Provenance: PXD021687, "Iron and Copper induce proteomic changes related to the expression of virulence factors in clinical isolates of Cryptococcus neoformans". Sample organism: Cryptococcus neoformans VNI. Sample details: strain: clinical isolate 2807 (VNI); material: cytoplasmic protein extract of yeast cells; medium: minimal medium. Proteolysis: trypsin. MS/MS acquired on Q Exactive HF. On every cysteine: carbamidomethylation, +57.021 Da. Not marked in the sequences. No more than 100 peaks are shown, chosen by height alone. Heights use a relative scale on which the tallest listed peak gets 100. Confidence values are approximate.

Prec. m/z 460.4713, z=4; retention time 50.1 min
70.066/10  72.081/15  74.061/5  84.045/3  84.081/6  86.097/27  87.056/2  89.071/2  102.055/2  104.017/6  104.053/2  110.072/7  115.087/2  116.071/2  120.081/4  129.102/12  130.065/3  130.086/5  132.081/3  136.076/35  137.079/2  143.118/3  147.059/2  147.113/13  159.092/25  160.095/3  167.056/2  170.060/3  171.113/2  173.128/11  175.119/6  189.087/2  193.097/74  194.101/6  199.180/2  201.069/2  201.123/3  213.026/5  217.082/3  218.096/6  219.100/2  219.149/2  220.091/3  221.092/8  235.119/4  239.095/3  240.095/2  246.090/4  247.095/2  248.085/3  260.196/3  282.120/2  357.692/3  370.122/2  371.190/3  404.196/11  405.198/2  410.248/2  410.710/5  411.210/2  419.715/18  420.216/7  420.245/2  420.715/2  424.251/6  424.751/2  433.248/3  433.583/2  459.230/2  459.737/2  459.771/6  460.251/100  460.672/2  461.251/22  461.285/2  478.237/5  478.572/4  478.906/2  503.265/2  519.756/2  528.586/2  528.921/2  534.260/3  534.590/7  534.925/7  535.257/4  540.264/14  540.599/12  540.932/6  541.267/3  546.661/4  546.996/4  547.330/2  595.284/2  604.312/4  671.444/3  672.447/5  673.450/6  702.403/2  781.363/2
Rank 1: GYWGSHIAEPHTVPCK
Estimated probability: 99%
Calculated monoisotopic mass: 1837.8570 Da
Share of listed intensity explained: 56%
Cleavages seen: 9 of 15
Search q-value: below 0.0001
Source protein: Small ribosomal subunit protein uS5 (CNAG_06605, J9VW40)
Residues: 141-156
Taxon: Cryptococcus neoformans
Neutral mass: 1837.856 Da
Explained peaks:
- 70.066: imm(P)
- 72.081: imm(V)
- 74.061: y1(2+)
- 84.045: imm(E-H2O)
- 84.081: imm(K-NH3)
- 86.097: imm(L/I)
- 102.055: imm(E)
- 110.072: imm(H)
- 129.102: y1-H2O
- 130.086: y1-NH3
- 136.076: imm(Y)
- 137.079: imm(Y) isotope
- 147.113: y1
- 159.092: imm(W)
- 160.095: imm(W) isotope
- 173.128: internal TV-CO
- 193.097: a2
- 194.101: a2 isotope
- 201.123: internal TV
- 221.092: b2
- 235.119: internal PH
- 282.120: internal GSH
- 371.190: y6(2+)
- 404.196: y3
- 405.198: y3 isotope
- 410.710: y7-H2O(2+)
- 411.210: y7-H2O(2+) isotope
- 419.715: y7(2+)
- 420.216: y7(2+) isotope
- 420.715: y7(2+) 2nd isotope
- 478.237: y13(3+)
- 478.572: y13(3+) isotope
- 478.906: y13(3+) 2nd isotope
- 503.265: y4
- 519.756: y9(2+)
- 540.264: y14(3+)
- 540.599: y14(3+) isotope
- 540.932: y14(3+) 2nd isotope
- 541.267: y14(3+) 3rd isotope
- 604.312: y5